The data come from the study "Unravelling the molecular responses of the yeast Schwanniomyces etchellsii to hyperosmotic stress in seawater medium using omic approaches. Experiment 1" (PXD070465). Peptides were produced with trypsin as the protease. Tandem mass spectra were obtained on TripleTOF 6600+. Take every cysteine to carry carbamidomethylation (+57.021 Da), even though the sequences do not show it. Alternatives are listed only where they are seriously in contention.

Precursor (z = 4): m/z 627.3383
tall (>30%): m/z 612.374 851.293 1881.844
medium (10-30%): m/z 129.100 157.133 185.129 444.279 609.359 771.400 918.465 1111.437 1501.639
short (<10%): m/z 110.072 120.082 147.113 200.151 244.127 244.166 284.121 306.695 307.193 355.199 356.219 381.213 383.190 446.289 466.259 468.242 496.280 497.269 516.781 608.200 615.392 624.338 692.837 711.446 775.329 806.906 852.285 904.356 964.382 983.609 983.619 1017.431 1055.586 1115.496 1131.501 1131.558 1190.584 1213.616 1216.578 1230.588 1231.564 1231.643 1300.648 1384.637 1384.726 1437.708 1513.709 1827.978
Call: ALPDAVLISEAKDEDEVVPAPTVK
Confidence: 0.90
Not ruled out: n/a
Chemical formula: C111H184N26O39
Monoisotopic mass: 2505.3214 Da
Mass error: +1.1 ppm
Share of listed intensity explained: 37%
Backbone bonds with an ion: 7 of 23
Observed mass: 2505.324 Da
Peaks accounted for: y(1) at 147.113, a(2) at 157.133, b(2) at 185.129, y(6)++ at 306.695, y(7)++ at 356.219, y(4) at 444.279, b(5) at 468.242, internal-PDAVL at 496.280, internal-PDAVLI at 609.359, y(6) at 612.374, y(7) at 711.446, y(20)++ at 1055.586